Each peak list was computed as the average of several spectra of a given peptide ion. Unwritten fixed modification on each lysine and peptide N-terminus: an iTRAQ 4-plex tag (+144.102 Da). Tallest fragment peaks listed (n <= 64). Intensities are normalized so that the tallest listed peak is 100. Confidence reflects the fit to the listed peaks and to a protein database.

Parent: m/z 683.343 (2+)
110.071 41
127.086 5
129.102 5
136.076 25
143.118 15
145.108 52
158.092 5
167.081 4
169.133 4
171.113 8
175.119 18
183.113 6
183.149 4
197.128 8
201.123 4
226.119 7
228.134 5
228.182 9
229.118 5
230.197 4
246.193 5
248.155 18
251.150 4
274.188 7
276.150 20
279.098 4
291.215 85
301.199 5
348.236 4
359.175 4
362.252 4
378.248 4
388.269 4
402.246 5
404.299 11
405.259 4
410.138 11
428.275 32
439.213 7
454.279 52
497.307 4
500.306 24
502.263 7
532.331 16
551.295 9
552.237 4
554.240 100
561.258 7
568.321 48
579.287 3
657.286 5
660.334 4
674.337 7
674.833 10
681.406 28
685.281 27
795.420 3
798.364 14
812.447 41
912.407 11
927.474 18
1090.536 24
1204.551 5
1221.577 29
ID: MYDMLNYK, very strong, 99%
PTMs: only the fixed ones; Formula: C56[13C]6H96N12[15N]2O16S2; Explained intensity: 65%; Source protein: Cytoadherence-linked asexual protein 3.1 (CLAG3.1, O77310); Residues: 1050-1057; Species: Plasmodium falciparum; Stretches of unproven order: none
Ions assigned:
110.071 41 none
127.086 5 none
129.102 5 none
136.076 25 imm Y
143.118 15 none
145.108 52 whole tag
158.092 5 none
167.081 4 none
169.133 4 none
171.113 8 none
175.119 18 none
183.113 6 none
183.149 4 none
197.128 8 none
201.123 4 none
226.119 7 none
228.134 5 int. LN
228.182 9 none
229.118 5 none
230.197 4 none
246.193 5 none
248.155 18 a1+
251.150 4 none
274.188 7 y1-NH3+
276.150 20 b1+
279.098 4 int. YD
291.215 85 y1+
301.199 5 none
348.236 4 none
359.175 4 int. MLN
362.252 4 none
378.248 4 none
388.269 4 none
402.246 5 none
404.299 11 none
405.259 4 none
410.138 11 int. YDM
428.275 32 none
439.213 7 b2+
454.279 52 y2+
497.307 4 none
500.306 24 none
502.263 7 none
532.331 16 none
551.295 9 y3-NH3+
552.237 4 none
554.240 100 b3+
561.258 7 none
568.321 48 y3+
579.287 3 none
657.286 5 a4+
660.334 4 none
674.337 7 precursor-H2O++
674.833 10 precursor-NH3++
681.406 28 y4+
685.281 27 b4+
795.420 3 y5-NH3+
798.364 14 b5+
812.447 41 y5+
912.407 11 b6+
927.474 18 y6+
1090.536 24 y7+
1204.551 5 none
1221.577 29 none

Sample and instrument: The sample under study is from Plasmodium falciparum. Fragmentation: HCD.